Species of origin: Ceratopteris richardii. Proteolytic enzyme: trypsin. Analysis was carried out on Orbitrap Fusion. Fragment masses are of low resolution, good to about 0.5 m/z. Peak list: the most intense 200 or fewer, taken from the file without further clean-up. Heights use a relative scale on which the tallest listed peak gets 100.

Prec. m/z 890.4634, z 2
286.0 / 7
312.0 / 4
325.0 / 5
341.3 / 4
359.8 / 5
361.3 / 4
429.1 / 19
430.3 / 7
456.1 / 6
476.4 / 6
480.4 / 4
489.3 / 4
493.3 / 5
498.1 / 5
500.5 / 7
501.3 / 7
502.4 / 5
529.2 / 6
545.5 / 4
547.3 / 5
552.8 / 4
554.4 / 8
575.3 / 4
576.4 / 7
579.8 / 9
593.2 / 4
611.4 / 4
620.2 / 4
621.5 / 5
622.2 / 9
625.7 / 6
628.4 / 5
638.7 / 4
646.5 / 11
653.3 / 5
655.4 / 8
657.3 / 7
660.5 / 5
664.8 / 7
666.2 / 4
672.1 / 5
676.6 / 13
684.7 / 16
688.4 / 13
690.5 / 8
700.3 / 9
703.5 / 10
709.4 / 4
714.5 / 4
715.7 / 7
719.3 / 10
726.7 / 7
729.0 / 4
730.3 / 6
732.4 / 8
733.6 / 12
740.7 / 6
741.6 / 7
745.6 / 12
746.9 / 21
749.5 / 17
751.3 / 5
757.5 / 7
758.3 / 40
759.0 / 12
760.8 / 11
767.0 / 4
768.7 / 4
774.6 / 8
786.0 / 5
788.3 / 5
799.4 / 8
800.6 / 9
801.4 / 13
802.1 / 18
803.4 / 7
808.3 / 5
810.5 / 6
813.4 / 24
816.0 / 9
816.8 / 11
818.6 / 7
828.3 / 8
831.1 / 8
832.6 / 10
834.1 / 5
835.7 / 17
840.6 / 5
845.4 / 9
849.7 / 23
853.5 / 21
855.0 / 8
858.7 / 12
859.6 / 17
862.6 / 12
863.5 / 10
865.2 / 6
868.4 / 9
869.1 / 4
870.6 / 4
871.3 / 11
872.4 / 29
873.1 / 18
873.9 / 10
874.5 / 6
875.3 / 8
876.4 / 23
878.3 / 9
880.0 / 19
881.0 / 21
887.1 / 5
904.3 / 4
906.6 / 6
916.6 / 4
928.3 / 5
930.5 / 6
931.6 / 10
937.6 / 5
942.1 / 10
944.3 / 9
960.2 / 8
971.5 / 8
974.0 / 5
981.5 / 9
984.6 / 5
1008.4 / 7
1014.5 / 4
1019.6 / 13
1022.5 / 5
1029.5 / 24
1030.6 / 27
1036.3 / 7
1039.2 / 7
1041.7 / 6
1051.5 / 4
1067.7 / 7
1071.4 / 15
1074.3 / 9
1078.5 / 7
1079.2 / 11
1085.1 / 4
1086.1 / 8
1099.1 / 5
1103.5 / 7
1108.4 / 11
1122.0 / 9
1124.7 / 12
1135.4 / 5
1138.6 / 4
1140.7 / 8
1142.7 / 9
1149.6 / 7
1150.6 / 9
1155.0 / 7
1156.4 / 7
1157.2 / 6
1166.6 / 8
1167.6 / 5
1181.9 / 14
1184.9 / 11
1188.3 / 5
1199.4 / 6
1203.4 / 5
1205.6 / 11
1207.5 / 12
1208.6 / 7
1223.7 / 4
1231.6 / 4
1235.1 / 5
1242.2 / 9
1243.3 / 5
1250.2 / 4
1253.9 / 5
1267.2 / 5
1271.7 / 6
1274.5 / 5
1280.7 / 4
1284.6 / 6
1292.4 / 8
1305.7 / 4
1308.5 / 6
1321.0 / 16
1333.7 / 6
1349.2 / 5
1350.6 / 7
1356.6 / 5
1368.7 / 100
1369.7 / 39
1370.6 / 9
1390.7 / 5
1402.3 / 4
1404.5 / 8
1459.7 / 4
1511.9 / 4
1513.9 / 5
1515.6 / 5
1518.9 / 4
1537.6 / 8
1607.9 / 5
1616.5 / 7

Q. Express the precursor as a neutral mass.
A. (m/z − 1.00728) × 2 = 1778.912 Da.

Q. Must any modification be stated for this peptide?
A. Yes, record oxidation on M3.

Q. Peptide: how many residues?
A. Number of residues: 15.

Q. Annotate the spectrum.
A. y12 = 1368.7, y13++ = 758.3, y12 M+1 = 1369.7, y9 = 1029.5, y7 = 801.4, y6 = 688.4, y10-H2O = 1124.7, b10 = 1205.6, y10 = 1142.7, y8 = 930.5, y11 = 1271.7, b6 = 751.3, b5-H2O = 620.2, y3 = 361.3, y5 = 575.3

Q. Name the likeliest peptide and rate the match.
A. TYM[Oxidation]PEIVELLVDSVR
Conf.: 0.99